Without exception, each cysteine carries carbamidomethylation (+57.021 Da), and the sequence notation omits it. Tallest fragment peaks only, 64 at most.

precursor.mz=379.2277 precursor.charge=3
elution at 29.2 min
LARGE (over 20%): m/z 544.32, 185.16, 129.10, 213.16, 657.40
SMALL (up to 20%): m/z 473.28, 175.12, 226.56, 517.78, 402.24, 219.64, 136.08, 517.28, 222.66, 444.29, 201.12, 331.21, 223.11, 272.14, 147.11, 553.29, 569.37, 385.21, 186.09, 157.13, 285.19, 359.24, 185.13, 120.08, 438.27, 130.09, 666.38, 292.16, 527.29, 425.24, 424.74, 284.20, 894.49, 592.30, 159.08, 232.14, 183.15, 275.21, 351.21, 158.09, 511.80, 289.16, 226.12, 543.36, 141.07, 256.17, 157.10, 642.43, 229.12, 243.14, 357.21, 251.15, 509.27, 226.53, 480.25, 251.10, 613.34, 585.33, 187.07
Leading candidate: IKDLLDYKK
Match confidence: 0.90
Mods: none | Monoisotopic mass: 1134.6649 Da | Measured neutral mass: 1134.661 Da | Residues the ladder does not order: none
Fragment annotation:
147.11  y1
275.21  y2
438.27  y3
219.64  y3^2
553.29  y4
666.38  y5
894.49  y7
511.80  y8^2
357.21  b3
129.10  y1-H2O
130.09  y1-NH3
136.08  Y immonium

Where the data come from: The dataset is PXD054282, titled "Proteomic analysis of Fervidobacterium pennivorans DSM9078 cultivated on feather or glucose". Taxonomy: Fervidobacterium pennivorans DSM 9078. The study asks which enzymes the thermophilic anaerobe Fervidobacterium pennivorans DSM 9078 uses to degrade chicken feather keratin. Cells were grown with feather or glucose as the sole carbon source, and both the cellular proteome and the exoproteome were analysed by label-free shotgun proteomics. Experimental condition: strain: DSM 9078; genome: CP003260. Protein cleavage by trypsin. For these measurements the instrument was Orbitrap Exploris 480.